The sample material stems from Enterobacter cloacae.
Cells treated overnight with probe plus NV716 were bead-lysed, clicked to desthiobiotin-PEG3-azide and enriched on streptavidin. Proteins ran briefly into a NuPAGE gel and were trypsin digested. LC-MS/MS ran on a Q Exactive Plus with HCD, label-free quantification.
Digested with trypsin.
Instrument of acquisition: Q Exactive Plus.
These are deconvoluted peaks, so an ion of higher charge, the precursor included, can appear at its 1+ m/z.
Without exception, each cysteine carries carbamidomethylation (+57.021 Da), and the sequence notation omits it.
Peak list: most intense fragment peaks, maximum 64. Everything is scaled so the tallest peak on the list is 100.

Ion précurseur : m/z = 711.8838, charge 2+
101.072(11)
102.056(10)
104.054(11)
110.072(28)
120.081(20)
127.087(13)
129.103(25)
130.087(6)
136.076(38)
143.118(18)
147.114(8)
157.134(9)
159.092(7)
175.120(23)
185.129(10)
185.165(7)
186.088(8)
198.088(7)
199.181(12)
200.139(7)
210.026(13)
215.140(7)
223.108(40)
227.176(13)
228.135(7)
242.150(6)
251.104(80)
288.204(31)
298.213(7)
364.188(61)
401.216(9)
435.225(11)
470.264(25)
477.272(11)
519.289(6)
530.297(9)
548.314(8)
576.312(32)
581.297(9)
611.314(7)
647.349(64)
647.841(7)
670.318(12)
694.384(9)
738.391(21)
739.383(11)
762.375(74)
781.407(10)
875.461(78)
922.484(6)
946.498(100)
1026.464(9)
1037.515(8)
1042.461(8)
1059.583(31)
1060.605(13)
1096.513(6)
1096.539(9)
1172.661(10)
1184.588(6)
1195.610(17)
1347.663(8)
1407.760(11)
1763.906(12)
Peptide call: SYLLALDAGTGSVR
Confidence in the match: firm, 99%
Alternative assignments: none in contention
Formula: C62H103N17O21 | Calculated monoisotopic mass: 1421.7514 Da | Precursor error: +1.1 ppm | Explained intensity: 60% | Backbone bonds with an ion: 9 of 13 | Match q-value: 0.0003
Annotation: y1 (175.120), y5 (519.289), y6 (576.312), y7 (647.349), y8 (762.375), y9 (875.461), y10 (946.498), y11 (1059.583), y11^2+ (530.297), y12 (1172.661), b2 (251.104), b3 (364.188), b4 (477.272), b5 (548.314), y4-17 (401.216), a2 (223.108), int. LA-28 (157.134), int. LA (185.129), int. LL-28 (199.181), int. LL (227.176), int. LLA (298.213), imm(Y) (136.076)